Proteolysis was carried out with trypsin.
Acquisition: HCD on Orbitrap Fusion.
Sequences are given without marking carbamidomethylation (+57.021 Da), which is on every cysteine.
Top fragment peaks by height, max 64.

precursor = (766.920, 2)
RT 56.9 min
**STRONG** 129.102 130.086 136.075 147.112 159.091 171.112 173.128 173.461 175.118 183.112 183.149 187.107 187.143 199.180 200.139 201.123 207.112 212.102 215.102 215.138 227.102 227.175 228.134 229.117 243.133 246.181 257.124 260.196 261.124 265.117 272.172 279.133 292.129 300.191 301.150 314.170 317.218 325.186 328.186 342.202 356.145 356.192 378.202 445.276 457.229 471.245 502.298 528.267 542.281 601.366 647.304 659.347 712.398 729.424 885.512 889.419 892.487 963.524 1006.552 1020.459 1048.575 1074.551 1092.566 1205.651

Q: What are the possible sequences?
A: VDILEAYQVGGAAVK (prob. 99%)

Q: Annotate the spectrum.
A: [(1092.566, "y11"), (328.186, "b3"), (963.524, "y10"), (892.487, "y9"), (502.298, "y6"), (136.075, "immonium Y"), (129.102, "y1-H2O"), (215.102, "b2"), (601.366, "y7"), (147.112, "y1"), (1205.651, "y12"), (201.123, "DI-CO internal"), (243.133, "LE internal"), (729.424, "y8"), (199.180, "IL-CO internal"), (228.134, "QV internal"), (229.117, "DI internal"), (445.276, "y5"), (130.086, "y1-NH3"), (227.175, "IL internal"), (317.218, "y3"), (215.138, "LE-CO internal"), (187.107, "a2"), (314.170, "LEA internal"), (342.202, "DIL internal"), (200.139, "QV-CO internal"), (712.398, "y8-NH3"), (246.181, "y2"), (292.129, "YQ internal"), (171.112, "AV internal"), (471.245, "DILE internal"), (1074.551, "y11-H2O"), (300.191, "a3"), (257.124, "GGAA internal")]

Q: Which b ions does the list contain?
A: b2 and b3.

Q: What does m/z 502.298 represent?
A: At m/z 502.298: y6, corresponding to the last 6 residues (GGAAVK), charge 1+.

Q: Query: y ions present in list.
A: y1, y2, y3, y5, y6, y7, y8, y9, y10, y11 and y12.

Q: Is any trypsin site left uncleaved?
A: None present.